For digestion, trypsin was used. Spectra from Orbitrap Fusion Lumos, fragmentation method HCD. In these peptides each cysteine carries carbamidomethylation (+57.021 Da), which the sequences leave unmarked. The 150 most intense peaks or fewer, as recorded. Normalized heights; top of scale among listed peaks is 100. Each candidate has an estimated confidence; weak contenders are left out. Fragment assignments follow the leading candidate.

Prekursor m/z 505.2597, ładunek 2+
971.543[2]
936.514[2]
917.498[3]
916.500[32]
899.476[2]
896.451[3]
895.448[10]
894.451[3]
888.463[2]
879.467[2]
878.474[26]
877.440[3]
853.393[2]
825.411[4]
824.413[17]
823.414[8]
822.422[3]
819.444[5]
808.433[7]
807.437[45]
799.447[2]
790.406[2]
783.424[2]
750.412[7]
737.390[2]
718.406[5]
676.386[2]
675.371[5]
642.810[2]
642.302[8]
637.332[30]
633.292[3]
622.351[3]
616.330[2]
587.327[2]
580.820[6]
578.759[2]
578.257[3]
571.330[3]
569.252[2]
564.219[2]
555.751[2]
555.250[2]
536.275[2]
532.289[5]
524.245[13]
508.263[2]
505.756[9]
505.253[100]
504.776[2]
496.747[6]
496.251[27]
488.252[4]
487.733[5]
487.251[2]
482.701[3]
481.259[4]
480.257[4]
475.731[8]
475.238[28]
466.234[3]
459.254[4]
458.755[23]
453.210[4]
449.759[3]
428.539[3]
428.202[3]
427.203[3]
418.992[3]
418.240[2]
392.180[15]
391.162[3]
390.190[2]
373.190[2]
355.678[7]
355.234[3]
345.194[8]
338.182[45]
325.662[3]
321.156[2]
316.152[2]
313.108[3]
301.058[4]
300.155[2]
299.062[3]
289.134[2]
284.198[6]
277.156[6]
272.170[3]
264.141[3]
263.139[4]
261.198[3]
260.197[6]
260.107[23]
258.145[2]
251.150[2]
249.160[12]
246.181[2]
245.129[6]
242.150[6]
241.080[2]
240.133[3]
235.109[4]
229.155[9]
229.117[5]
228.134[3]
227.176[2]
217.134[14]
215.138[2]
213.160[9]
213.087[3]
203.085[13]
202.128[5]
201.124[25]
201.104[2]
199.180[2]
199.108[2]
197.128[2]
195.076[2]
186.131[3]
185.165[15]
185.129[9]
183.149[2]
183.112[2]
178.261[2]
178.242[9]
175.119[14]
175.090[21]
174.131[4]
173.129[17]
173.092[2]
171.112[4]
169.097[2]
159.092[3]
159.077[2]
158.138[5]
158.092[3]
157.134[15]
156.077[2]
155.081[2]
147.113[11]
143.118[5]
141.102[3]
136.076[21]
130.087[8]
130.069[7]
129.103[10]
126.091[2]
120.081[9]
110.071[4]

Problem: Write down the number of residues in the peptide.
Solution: Length: 9 residues.

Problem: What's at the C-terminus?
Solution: Arginine (R)

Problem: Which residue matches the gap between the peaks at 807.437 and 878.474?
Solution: The peaks are 71.037 apart, matching alanine (A) with residue mass 71.037.

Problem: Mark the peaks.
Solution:
175.119 → y1 +R
338.182 → y2 +Y
453.210 → y3 +D
524.245 → y4 +A
637.332 → y5 +L
750.412 → y6 +L
807.437 → y7 +G
878.474 → y8 +A
203.085 → b2 +MA
260.107 → b3 +G
373.190 → b4 +L
158.092 → y1-17
321.156 → y2-17
790.406 → y7-17
175.090 → a2
345.194 → a4
496.251 → prec-18^2
242.150 → AGL internal
300.155 → LAD internal
136.076 → Imm-Y
808.433 → y7 M+1

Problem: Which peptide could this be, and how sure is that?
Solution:
1) MAGLLADYR 99%
Apparently also in the isolation window: VLAAPFPTFGNKPR (3+, m/z 505.62): b2 213.160, y2 272.170, b3 284.198, b4 355.234, y5 571.330, y7 819.444, y8 916.500